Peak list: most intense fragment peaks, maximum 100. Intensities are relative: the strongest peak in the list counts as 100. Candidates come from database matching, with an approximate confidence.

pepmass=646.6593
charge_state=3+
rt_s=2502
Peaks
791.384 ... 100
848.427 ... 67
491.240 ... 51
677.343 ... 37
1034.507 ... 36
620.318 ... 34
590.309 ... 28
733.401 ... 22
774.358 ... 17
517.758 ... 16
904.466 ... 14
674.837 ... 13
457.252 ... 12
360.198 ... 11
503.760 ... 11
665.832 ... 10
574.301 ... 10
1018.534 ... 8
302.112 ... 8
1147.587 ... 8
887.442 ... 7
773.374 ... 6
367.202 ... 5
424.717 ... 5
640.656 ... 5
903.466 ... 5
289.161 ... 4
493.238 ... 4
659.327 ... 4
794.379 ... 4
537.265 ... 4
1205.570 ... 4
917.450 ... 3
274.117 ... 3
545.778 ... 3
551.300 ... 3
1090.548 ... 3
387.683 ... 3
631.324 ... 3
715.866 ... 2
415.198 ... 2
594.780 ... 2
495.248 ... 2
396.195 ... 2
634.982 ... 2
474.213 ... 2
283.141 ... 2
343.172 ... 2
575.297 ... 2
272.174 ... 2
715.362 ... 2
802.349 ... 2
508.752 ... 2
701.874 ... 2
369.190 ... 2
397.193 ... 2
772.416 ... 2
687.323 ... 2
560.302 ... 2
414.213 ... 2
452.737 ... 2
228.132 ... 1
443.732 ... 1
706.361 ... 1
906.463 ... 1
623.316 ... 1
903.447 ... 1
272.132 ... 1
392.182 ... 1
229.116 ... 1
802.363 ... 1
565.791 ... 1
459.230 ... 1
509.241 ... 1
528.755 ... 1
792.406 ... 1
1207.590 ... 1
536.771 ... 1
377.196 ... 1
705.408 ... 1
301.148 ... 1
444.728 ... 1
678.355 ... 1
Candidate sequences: {"RVSNYIDWINSVMARN": "near certain, 99%"}
Modified residues: none; Precursor mass error: -0.9 ppm; Explained intensity: 89%; Bonds covered: 12 of 15; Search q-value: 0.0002; Protein: Chymotrypsin-like elastase family member 2A (Cela2a, P05208); Position in protein: 256-271; Protein's organism: Mus musculus; Observed mass: 1936.956 Da
Ions assigned: 289.161: y2 +RN | 360.198: y3 +A | 491.240: y4 +M | 590.309: y5 +V | 677.343: y6 +S | 791.384: y7 +N | 396.195: y7^2 | 904.466: y8 +I | 452.737: y8^2 | 1090.548: y9 +W | 545.778: y9^2 | 1205.570: y10 +D | 457.252: b4 | 620.318: b5 +Y | 733.401: b6 +I | 367.202: b6^2 | 848.427: b7 +D | 424.717: b7^2 | 1034.507: b8 +W | 517.758: b8^2 | 1147.587: b9 +I | 574.301: b9^2 | 631.324: b10^2 +N | 674.837: b11^2 +S | 903.466: b15^2 | 272.132: y2-NH3 | 343.172: y3-NH3 | 474.213: y4-NH3 | 659.327: y6-H2O | 773.374: y7-H2O | 774.358: y7-NH3 | 387.683: y7-NH3^2 | 887.442: y8-NH3 | 443.732: y8-H2O^2 | 536.771: y9-H2O^2 | 537.265: y9-NH3^2 | 594.780: y10-NH3^2 | 508.752: b8-H2O^2 | 509.241: b8-NH3^2 | 565.791: b9-NH3^2 | 665.832: b11-H2O^2 | 715.362: b12-H2O^2 | 715.866: b12-NH3^2 | 705.408: a6 | 640.656: prec-H2O^3 | 274.117: internal DW-CO | 302.112: internal DW | 392.182: internal YID | 414.213: internal WIN | 415.198: internal IDW

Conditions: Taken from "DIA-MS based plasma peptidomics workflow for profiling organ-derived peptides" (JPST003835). The sample derives from Mus musculus. The sample: material: pancreas; extract: endogenous peptide extract. Sample preparation did not include digestion with a protease. Instrument of acquisition: timsTOF HT.